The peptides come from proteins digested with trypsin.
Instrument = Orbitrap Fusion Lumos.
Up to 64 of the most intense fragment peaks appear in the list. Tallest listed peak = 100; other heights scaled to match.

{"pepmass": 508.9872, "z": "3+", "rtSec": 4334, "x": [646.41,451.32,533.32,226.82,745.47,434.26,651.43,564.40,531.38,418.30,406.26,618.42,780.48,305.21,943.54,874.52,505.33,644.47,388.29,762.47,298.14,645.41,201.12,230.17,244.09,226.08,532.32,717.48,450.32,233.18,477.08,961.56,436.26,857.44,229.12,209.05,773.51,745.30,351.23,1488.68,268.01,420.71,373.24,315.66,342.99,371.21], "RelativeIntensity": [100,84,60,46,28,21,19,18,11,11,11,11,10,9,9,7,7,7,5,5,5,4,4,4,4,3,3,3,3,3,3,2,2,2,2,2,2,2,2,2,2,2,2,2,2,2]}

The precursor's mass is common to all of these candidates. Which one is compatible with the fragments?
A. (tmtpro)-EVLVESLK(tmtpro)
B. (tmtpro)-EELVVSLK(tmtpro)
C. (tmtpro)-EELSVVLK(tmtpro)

A: (tmtpro)-EVLVESLK(tmtpro).

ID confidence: very strong, 99%
Assigned peaks: 646.41 (b3) | 451.32 (y1) | 533.32 (b2) | 745.47 (b4) | 434.26 (b1) | 651.43 (y3) | 564.40 (y2) | 406.26 (a1) | 618.42 (a3) | 780.48 (y4) | 305.21 (tag ion) | 943.54 (b6-H2O) | 874.52 (b5) | 505.33 (a2) | 762.47 (y4-H2O) | 201.12 (SL internal) | 717.48 (a4) | 961.56 (b6) | 229.12 (VE internal)